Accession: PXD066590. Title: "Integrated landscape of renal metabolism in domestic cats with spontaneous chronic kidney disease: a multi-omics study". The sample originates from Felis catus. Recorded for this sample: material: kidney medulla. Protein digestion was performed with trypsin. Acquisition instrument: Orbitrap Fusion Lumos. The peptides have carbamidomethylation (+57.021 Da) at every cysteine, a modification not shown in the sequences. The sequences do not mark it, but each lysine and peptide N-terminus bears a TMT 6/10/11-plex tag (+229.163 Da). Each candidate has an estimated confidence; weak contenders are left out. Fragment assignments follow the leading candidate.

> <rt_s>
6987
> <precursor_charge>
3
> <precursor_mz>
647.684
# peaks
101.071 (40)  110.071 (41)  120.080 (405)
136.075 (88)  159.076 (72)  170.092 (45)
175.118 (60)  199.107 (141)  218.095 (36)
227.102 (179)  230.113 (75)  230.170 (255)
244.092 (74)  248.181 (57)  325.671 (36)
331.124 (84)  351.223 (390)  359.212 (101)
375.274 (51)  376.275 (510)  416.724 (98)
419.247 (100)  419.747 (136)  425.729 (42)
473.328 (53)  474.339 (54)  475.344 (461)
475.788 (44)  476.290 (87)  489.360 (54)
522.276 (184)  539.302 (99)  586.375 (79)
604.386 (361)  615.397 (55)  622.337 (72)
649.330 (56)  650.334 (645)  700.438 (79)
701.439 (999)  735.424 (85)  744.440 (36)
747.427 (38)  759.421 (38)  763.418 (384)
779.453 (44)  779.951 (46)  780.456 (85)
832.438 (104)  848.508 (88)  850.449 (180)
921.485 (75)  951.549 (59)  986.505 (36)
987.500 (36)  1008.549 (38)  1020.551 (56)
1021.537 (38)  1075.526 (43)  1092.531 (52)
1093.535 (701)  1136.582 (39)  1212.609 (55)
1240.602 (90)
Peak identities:
376.275	y1 +K
475.344	y2 +V
604.386	y3 +E
701.439	y4 +P
351.223	y4 2+
848.508	y5 +F
1020.551	y7 +GD
359.212	b1 +E
522.276	b2 +Y
650.334	b3 +Q
763.418	b4 +I
850.449	b5 +S
921.485	b6 +A
1093.535	b8 +GD
1240.602	b9 +F
586.375	y3-H2O
832.438	b5-H2O
1075.526	b8-H2O
622.337	a3
735.424	a4
1212.609	a9
159.076	internal SA
199.107	internal PE-CO
227.102	internal PE
244.092	internal AGD
331.124	internal SAGD
101.071	imm(Q)
120.080	imm(F)
136.075	imm(Y)
230.170	tag ion
Best hit: EYQISAGDFPEVK
Reliability: firm
Modifications: only the fixed ones
Monoisotopic mass: 1940.0297 Da
Matched intensity: 78%
Protein match: EH domain containing 4 (EHD4, A0ABI7XMM9)
Protein positions: 377-389
Protein's organism: Felis catus
Order not shown by the fragments: G7-D8